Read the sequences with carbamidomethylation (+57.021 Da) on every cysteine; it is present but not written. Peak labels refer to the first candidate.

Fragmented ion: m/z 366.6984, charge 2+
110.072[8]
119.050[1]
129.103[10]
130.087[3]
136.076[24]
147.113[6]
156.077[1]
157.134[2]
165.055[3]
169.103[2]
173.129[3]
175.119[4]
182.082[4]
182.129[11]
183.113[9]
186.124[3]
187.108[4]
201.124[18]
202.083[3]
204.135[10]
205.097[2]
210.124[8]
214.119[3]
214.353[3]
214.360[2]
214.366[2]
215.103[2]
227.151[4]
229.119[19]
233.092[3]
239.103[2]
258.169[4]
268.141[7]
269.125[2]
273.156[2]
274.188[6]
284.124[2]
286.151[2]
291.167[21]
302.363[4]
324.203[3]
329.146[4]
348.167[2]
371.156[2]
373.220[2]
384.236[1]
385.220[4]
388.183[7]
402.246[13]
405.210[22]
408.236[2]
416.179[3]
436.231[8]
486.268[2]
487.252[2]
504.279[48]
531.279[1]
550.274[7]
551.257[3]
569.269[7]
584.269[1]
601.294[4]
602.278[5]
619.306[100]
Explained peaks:
147.113  y1
204.135  y2
291.167  y3
405.210  y4
504.279  y5
619.306  y6
229.119  b2
129.103  y1-H2O
130.087  y1-NH3
186.124  y2-H2O
187.108  y2-NH3
273.156  y3-H2O
388.183  y4-NH3
486.268  y5-H2O
487.252  y5-NH3
601.294  y6-H2O
602.278  y6-NH3
201.124  a2
202.083  NS internal
214.119  VN internal
215.103  DV internal
329.146  DVN internal
416.179  DVNS internal
Possible identities: {"IDVNSGK": "secure, 99%"}
Modified residues: none
Chemical formula: C30H53N9O12
Monoisotopic mass: 731.3814 Da
Precursor error: +1.2 ppm
Share of listed intensity explained: 62%
Bond coverage: 6 of 6
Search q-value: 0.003

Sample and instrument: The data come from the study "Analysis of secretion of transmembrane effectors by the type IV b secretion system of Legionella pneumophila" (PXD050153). In terms of species, the sample is from Legionella pneumophila. Digested with trypsin. Tandem mass spectra were obtained on Q Exactive by means of HCD fragmentation.